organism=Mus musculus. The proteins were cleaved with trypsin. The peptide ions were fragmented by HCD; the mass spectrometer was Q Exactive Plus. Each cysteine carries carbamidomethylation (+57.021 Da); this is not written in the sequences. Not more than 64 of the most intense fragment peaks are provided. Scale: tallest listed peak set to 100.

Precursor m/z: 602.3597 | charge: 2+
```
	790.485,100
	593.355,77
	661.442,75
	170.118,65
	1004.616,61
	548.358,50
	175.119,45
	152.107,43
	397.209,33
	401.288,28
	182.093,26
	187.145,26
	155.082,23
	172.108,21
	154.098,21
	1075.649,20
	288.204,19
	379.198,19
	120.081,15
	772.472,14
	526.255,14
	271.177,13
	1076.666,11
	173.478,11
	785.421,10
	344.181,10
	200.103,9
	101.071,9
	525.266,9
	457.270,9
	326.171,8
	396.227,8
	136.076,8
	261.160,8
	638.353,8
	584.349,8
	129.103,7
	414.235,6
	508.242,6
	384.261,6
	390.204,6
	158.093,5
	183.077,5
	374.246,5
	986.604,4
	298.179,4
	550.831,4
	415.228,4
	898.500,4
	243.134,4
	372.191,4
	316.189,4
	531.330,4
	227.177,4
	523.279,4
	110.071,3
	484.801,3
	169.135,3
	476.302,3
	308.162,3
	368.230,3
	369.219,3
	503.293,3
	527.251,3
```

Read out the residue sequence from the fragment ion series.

Neutral mass 1202.705 Da (precursor m/z 602.3597, 2+).

y series read C-terminus first; origin at water plus a proton (19.018):
y1 175.119: +156.101 = R
y2 288.204: +113.085 = L/I
y3 401.288: +113.084 = L/I
y4 548.358: +147.070 = F
y5 661.442: +113.084 = L/I
y6 790.485: +129.043 = E
y ion 1004.616: +214.131 = a mass that would fit L/I + T
y ion 1075.649: +71.033 = A
From the last y ion up to MH+: 128.06 = Q

b series (read from the N-terminus; start 1.007, a proton):
b2 200.103: +199.096 = a mass that would fit A + Q
b ion 414.235: +214.132 = a mass that would fit L/I + T

From these steps alone: QA<gap 214.132>ELFLLR. Leu and Ile weigh the same, so both are written L.

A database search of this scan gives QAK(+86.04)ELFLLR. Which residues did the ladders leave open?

214.132 Da is K(+86.04), whose residues add up to 214.132.
Whole peptide: calculated 1202.702 Da, measured 1202.705.

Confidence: fairly high
Fragment matches:
* 175.119 = y1
* 288.204 = y2
* 401.288 = y3
* 548.358 = y4
* 661.442 = y5
* 790.485 = y6
* 1004.616 = y7
* 1075.649 = y8
* 200.103 = b2
* 414.235 = b3
* 158.093 = y1-NH3
* 271.177 = y2-NH3
* 384.261 = y3-NH3
* 531.330 = y4-NH3
* 772.472 = y6-H2O
* 986.604 = y7-H2O
* 182.093 = b2-H2O
* 183.077 = b2-NH3
* 396.227 = b3-H2O
* 397.209 = b3-NH3
* 525.266 = b4-H2O
* 526.255 = b4-NH3
* 638.353 = b5-H2O
* 785.421 = b6-H2O
* 898.500 = b7-H2O
* 101.071 = a1
* 172.108 = a2
* 593.355 = parent-H2O++
* 227.177 = int LL
* 243.134 = int EL
* 261.160 = int LF
* 316.189 = int K(+86.04)E-CO
* 326.171 = int K(+86.04)E-H2O
* 344.181 = int K(+86.04)E
* 372.191 = int ELF-H2O
* 374.246 = int LFL
* 390.204 = int ELF
* 457.270 = int K(+86.04)EL
* 120.081 = immonium F